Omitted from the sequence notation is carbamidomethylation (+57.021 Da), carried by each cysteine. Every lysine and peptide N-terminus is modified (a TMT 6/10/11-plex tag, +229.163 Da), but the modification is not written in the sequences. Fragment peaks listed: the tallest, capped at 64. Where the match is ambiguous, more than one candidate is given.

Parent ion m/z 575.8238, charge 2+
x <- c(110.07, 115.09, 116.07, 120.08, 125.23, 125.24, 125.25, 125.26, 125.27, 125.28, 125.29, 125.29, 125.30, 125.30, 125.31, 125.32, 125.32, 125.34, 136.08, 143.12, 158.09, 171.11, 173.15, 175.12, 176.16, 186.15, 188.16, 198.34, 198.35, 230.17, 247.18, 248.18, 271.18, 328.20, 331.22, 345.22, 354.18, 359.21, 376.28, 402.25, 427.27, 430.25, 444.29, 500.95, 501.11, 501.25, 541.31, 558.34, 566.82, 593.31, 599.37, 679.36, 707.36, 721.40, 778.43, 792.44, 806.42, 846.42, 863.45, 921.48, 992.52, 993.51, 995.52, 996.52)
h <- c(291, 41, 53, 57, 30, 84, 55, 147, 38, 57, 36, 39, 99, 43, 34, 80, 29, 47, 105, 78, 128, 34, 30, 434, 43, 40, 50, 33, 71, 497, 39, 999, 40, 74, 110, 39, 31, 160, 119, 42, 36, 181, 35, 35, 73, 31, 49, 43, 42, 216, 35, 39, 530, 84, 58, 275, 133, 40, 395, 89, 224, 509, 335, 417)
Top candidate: EAYNVGIR
Assignment confidence: 99%
Competing matches: none
Calculated mass: 1149.6345 Da
Precursor mass error: -1.3 ppm
Cleavages seen: 7 of 7
Measured neutral mass: 1149.633 Da
Peak labels: 175.12 -> y1, 345.22 -> y3, 444.29 -> y4, 558.34 -> y5, 721.40 -> y6, 792.44 -> y7, 359.21 -> b1, 430.25 -> b2, 593.31 -> b3, 707.36 -> b4, 806.42 -> b5, 863.45 -> b6, 158.09 -> y1-NH3, 271.18 -> y2-NH3, 328.20 -> y3-NH3, 427.27 -> y4-NH3, 541.31 -> y5-NH3, 846.42 -> b6-NH3, 331.22 -> a1, 402.25 -> a2, 679.36 -> a4, 778.43 -> a5, 566.82 -> p-H2O^2+, 136.08 -> Y immonium, 230.17 -> cleaved tag

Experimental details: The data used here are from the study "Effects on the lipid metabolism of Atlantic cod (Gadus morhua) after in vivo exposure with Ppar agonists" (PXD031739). The sample was sourced from Gadus morhua. Experimental condition: material: liver. The digestion used trypsin. Instrument used: Q Exactive. Fragmentation used: HCD.